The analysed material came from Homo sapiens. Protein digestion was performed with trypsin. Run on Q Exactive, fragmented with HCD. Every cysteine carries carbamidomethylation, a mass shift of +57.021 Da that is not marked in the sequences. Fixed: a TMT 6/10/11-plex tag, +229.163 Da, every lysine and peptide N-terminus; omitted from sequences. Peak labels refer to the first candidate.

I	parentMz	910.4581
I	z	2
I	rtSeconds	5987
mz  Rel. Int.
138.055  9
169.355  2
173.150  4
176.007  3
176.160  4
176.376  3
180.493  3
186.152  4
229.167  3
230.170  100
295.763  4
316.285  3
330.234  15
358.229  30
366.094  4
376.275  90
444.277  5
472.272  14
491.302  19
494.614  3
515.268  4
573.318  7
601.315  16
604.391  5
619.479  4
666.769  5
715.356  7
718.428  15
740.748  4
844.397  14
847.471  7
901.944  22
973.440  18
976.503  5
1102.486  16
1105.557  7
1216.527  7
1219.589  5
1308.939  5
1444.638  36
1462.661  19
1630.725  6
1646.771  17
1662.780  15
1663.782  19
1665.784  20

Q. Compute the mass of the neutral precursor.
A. Neutral mass: 1818.902 Da; formula: (m/z − 1.00728) × 2.

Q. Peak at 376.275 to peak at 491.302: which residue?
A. The residue matching the gap of 115.027 is aspartate (D), residue mass 115.027.

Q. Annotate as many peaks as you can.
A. cleaved tag 230.170 | a1 330.234 | b1 358.229 | y1 376.275 | a2 444.277 | b2 472.272 | y2 491.302 | a3 573.318 | b3 601.315 | y3 604.391 | b4 715.356 | y4 718.428 | b5 844.397 | y5 847.471 | precursor-NH3^2 901.944 | b6 973.440 | b7 1102.486 | y7 1105.557 | b8 1216.527 | y8 1219.589 | b10 1444.638

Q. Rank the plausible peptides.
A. QNENEEENLDK
Match confidence: confident, 99%

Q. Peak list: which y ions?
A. y1, y2, y3, y4, y5, y7 and y8.

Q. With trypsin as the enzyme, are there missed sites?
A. No.